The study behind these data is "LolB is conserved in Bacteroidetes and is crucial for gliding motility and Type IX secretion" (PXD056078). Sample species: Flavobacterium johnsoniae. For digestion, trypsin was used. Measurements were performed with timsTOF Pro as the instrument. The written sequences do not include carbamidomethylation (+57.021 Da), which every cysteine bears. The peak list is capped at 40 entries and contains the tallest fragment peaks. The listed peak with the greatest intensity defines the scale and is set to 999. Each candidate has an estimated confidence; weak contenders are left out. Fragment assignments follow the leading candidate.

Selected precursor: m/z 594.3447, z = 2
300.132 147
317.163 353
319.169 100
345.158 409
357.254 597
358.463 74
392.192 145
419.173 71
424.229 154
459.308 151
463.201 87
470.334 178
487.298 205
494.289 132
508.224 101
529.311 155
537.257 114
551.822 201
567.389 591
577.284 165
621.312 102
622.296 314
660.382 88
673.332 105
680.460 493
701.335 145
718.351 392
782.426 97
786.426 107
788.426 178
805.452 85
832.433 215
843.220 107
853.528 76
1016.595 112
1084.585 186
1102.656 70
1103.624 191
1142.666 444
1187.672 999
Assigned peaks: a3+ at 317.163 | b3+ at 345.158 | y3+ at 357.254 | y4+ at 470.334 | y8-NH3++ at 487.298 | b4+ at 508.224 | y5+ at 567.389 | b5+ at 621.312 | y6+ at 680.460 | b6-NH3+ at 701.335 | b6+ at 718.351
Possible sequences:
* NT[Dehydrated]FYLPIPLK, probability 0.80
Precursor neutral mass: 1186.675 Da